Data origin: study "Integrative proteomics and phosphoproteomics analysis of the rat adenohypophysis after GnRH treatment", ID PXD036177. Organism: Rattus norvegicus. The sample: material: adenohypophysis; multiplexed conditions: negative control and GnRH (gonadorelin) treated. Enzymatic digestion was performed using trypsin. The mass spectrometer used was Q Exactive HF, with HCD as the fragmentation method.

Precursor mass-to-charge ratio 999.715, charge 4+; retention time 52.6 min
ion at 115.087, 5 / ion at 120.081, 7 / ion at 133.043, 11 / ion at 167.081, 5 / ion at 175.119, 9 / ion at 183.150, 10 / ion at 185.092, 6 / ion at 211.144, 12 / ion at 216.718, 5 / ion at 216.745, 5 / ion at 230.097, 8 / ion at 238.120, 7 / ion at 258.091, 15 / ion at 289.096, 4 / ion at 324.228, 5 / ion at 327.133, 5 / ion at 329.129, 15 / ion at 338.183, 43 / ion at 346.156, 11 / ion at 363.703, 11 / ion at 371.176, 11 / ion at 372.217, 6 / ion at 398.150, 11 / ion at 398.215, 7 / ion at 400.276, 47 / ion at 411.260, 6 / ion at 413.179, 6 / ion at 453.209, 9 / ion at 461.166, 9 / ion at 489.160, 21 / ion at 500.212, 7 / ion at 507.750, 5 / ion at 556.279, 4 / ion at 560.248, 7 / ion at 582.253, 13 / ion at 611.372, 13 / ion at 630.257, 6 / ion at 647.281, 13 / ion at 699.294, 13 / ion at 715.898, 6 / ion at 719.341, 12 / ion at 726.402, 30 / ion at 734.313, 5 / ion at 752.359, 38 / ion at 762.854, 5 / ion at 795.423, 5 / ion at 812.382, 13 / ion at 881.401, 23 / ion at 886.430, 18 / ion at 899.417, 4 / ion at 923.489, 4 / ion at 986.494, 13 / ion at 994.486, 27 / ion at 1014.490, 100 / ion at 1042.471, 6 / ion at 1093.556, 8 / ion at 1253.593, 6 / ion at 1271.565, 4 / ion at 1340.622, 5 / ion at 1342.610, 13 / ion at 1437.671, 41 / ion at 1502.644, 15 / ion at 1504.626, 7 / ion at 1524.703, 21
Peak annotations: y1 +R 175.119 | y2 +Y 338.183 | y3 +D 453.209 | y4 +E 582.253 | y6 +GL 752.359 | y7 +E 881.401 | y8 +L 994.486 | y9 +V 1093.556 | y10 +C[Carbamidomethyl] 1253.593 | y11 +S 1340.622 | y12 +P 1437.671 | y12 2+ 719.341 | y13 +S 1524.703 | y13 2+ 762.854 | y18 2+ 1042.471 | b2 +[TMT6plex]-GL 400.276 | b4 +PN 611.372 | b5 +D 726.402 | b6 +C[Carbamidomethyl] 886.430 | b7 +Q 1014.490 | b9 +PC[Carbamidomethyl] 1271.565 | b10 +A 1342.610 | b11 +C[Carbamidomethyl] 1502.644 | a7 986.494 | SP-H2O internal 167.081 | LP-CO internal 183.150 | SP internal 185.092 | LP internal 211.144 | PC[Carbamidomethyl]-CO internal 230.097 | PC[Carbamidomethyl] internal 258.091 | C[Carbamidomethyl]Q internal 289.096 | PLI internal 324.228 | PND internal 327.133 | PC[Carbamidomethyl]A internal 329.129 | C[Carbamidomethyl]PL internal 371.176 | PLIS internal 411.260 | PSNN internal 413.179 | PC[Carbamidomethyl]AC[Carbamidomethyl] internal 489.160 | PSNNF internal 560.248 | PSNNFS internal 647.281 | PC[Carbamidomethyl]AC[Carbamidomethyl]PL internal 699.294 | immonium F 120.081 | immonium C(cam) 133.043
Potential peptides:
1. [TMT6plex]-GLPNDC[Carbamidomethyl]QPC[Carbamidomethyl]AC[Carbamidomethyl]PLISPSNNFSPSC[Carbamidomethyl]VLEGLEDYR [very high, 99%]
Chemical formula: C166[13C]4H264N45[15N]O57S4; Calculated monoisotopic mass: 3994.8161 Da; Share of listed intensity explained: 83%; Cleavages seen: 21 of 32; Precursor neutral mass: 3994.831 Da